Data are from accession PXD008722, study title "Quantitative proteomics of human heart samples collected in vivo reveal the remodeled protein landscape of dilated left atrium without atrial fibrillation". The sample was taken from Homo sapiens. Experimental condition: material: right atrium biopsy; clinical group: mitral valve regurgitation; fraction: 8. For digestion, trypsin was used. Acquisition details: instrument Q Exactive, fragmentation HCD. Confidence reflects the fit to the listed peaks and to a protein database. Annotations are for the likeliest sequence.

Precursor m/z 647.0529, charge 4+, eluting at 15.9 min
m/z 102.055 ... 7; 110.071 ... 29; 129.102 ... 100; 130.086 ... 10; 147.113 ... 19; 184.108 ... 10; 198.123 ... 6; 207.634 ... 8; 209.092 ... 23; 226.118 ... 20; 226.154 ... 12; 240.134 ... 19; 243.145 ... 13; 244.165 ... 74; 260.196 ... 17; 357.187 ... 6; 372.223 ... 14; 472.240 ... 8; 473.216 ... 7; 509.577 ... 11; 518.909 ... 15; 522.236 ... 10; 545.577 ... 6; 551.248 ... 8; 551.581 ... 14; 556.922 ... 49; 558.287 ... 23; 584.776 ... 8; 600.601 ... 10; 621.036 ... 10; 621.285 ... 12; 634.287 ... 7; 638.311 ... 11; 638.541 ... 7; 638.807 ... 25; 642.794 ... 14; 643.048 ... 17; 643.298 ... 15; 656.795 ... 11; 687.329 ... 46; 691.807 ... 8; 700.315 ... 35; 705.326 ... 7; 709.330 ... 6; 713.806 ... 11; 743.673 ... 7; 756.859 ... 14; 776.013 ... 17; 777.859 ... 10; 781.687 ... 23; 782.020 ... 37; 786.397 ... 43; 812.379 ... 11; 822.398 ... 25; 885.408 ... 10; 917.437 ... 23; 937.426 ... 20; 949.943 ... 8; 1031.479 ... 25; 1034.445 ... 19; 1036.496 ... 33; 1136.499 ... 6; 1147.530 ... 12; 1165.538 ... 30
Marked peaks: y1 147.113, y2 244.165, y4 372.223, y6 558.287, y7 687.329, y8 786.397, y9 917.437, y10 1031.479, y11 2+ 584.776, y13 2+ 656.795, y14 2+ 700.315, y15 2+ 756.859, y17 2+ 885.408, y20 3+ 705.326, y21 3+ 743.673, y22 3+ 781.687, b2 243.145, b3 357.187, b8 2+ 473.216, b13 2+ 709.330, b14 2+ 777.859, b14 3+ 518.909, b15 3+ 556.922, b16 3+ 600.601, b17 2+ 949.943, y1-H2O 129.102, y1-NH3 130.086, y2-H2O 226.154, y14-NH3 2+ 691.807, y16-NH3 2+ 812.379, b2-NH3 226.118, b19-NH3 2+ 1034.445, parent-NH3 4+ 642.794, immonium E 102.055, immonium H 110.071, parent-NH3 4+ isotope 643.048, parent-NH3 4+ 2nd isotope 643.298, y22 3+ isotope 782.020
Peptide: NKNDSEKEQISSGHNMVEGEGAPK
Assignment confidence: very strong, 99%
Formula: C104H169N33O42S; Matched intensity: 69%; Bond coverage: 17 of 23; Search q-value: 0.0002; Organism: Homo sapiens; Neutral mass: 2584.182 Da; Order taken from the database: N1-K2, S5-K7, S12-G13, G19-E20, G21-A22
Likely co-fragmented peptide: KEVDGMGTSEIK/2 at m/z 647.32, with y2 260.196, b4 472.240, y8 822.398, y9 937.426, y10 1036.496, b11 1147.530, y11 1165.538